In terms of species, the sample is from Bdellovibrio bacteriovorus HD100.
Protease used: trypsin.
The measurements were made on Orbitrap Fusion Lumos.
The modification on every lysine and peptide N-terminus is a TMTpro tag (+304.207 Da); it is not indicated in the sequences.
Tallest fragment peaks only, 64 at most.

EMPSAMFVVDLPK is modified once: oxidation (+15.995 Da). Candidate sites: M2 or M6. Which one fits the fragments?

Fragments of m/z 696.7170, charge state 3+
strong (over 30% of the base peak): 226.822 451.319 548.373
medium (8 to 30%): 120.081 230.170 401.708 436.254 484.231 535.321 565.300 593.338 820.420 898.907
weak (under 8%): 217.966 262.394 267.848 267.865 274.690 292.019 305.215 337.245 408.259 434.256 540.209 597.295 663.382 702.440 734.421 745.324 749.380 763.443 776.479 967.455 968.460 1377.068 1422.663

M6 carries the modification: EMPSAM(ox)FVVDLPK. The fragment evidence, b2 at 565.300, b4 at 749.380 and b5 at 820.420, agrees with M6 but not with M2.

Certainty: 0.99
Explained peaks:
120.081 → imm. F
274.690 → y2^2
305.215 → cleaved tag
434.256 → b1
451.319 → y1
548.373 → y2
565.300 → b2
749.380 → b4
776.479 → y4
820.420 → b5
967.455 → b6
968.460 → b6 iso1